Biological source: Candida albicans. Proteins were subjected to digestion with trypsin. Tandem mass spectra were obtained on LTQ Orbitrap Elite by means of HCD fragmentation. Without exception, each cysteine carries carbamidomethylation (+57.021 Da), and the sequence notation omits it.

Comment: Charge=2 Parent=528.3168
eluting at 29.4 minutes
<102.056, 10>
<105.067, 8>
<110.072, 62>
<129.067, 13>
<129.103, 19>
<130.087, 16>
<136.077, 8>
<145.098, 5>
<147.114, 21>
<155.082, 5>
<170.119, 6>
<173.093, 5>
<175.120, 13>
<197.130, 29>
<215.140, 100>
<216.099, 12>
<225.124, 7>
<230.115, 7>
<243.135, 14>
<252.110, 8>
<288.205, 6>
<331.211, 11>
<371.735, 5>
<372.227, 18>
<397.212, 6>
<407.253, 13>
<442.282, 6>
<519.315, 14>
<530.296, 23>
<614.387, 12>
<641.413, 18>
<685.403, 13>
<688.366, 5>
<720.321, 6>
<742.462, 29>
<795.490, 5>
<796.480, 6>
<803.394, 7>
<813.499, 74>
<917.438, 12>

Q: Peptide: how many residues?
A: 10 residues long.

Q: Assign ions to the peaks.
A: 147.114 [y1] | 372.227 [y4] | 641.413 [y6] | 742.462 [y7] | 371.735 [y7++] | 813.499 [y8] | 407.253 [y8++] | 243.135 [b2] | 129.103 [y1-H2O] | 130.087 [y1-NH3] | 795.490 [y8-H2O] | 796.480 [y8-NH3] | 225.124 [b2-H2O] | 397.212 [b4-H2O] | 102.056 [a1] | 215.140 [a2] | 519.315 [prec-H2O++] | 129.067 [int(GA)] | 145.098 [int(AT-CO)] | 155.082 [int(PG)] | 173.093 [int(AT)] | 442.282 [int(ATLR)]

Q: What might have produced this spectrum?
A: EIATLRPGAK
Chance of being right: 0.99
Looks chimeric with: HNDLEDVGR (2+), giving 175.120 [y1] | 252.110 [b2] | 331.211 [y3] | 688.366 [y6] | 803.394 [y7] | 917.438 [y8]